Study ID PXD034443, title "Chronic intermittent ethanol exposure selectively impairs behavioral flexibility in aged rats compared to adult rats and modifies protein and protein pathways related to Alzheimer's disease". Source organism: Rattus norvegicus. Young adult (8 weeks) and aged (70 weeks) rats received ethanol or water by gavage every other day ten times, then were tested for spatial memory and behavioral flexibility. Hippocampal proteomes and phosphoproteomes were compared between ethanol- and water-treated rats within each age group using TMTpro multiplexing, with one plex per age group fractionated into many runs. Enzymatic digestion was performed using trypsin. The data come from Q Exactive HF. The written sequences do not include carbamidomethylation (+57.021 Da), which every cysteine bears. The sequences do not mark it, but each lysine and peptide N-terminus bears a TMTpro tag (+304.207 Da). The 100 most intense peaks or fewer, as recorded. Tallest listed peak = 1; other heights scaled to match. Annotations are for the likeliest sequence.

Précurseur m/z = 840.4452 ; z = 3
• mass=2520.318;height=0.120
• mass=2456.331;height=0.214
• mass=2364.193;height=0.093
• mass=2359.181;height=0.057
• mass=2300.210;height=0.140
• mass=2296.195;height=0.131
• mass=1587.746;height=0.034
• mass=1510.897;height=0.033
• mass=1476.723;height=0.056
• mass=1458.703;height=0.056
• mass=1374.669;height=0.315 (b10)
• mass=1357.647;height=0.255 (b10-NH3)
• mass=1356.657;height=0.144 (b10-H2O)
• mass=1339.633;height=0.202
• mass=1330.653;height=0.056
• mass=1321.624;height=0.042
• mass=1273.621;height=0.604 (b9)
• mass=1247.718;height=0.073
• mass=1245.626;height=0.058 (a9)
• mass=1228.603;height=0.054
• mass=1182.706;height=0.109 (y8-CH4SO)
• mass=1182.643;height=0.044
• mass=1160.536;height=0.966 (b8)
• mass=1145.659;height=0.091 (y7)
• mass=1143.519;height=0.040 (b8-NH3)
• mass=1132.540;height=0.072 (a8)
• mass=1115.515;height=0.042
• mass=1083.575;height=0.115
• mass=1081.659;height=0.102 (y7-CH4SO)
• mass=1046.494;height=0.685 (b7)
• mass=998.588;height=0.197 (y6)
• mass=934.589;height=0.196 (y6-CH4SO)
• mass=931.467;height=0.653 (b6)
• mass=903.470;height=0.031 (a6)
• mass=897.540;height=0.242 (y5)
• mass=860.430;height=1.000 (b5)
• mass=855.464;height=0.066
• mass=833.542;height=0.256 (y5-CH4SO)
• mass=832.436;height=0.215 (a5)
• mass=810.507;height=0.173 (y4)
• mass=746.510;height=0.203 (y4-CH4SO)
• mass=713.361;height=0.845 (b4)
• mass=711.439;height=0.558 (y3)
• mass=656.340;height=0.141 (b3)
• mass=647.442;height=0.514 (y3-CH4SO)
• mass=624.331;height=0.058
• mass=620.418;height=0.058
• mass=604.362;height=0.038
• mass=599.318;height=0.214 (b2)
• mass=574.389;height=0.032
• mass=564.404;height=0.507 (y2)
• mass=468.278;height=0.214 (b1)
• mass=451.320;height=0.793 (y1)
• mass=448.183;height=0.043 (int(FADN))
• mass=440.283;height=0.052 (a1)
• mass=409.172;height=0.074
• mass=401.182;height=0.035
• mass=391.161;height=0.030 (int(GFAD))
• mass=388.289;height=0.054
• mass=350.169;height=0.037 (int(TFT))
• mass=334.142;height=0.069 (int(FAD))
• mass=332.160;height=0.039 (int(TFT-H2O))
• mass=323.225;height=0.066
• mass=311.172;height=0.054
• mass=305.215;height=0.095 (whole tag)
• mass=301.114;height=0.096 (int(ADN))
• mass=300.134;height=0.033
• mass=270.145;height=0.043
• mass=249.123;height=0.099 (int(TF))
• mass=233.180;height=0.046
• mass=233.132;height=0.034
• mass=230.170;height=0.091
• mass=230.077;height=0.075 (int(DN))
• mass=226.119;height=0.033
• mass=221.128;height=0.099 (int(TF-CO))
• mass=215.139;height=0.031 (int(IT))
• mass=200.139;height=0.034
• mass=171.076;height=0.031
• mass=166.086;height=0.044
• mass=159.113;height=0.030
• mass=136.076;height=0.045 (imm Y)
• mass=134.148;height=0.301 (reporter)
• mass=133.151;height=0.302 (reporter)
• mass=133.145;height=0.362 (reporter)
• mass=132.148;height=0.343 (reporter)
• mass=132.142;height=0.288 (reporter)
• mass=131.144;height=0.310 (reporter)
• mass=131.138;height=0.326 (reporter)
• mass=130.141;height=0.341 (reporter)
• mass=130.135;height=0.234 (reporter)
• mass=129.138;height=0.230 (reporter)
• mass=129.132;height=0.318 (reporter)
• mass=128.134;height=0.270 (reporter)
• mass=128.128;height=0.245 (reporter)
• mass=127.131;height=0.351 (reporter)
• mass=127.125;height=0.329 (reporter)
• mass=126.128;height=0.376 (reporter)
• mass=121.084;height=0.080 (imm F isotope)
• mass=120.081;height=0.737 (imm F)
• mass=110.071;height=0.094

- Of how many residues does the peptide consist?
  Residues: 17.

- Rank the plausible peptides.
  YMGGFADNITFTSVM[+15.9949]LK
How sure: firm
Could also be: none

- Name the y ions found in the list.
  y1, y2, y3, y4, y5, y6 and y7.